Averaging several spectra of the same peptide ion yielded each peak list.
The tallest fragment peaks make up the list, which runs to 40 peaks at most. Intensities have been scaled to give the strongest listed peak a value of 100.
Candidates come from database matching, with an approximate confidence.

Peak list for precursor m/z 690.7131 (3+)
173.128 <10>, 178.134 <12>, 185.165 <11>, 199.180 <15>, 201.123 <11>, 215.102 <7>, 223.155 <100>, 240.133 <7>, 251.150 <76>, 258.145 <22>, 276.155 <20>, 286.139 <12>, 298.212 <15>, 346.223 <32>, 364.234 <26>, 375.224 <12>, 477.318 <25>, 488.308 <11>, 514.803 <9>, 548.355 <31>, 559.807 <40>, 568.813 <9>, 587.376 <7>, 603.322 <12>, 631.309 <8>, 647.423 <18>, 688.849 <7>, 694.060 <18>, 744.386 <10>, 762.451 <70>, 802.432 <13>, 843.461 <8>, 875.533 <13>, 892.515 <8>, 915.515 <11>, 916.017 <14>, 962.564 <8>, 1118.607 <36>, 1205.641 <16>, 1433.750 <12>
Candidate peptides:
1) HILIAVDLS(ph)PESKVLVEK [0.75]
2) HILIAVDLSPES(ph)KVLVEK [0.20]
Positional isomers that this scan does not fully resolve.
Protein match: Universal stress protein A (uspA, P0AED0) | Protein positions: 5-22
Fragment matches under the best match:
215.102,internal VD
223.155,a2
251.150,b2
258.145,y2-H2O
276.155,y2
286.139,internal AVD
298.212,internal LIA
346.223,b3-H2O
364.234,b3
375.224,y3
477.318,b4
488.308,y4
514.803,y9++
548.355,b5
587.376,y5
647.423,b6
762.451,b7
875.533,b8

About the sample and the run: This one is from Escherichia coli. Fragmentation used: HCD.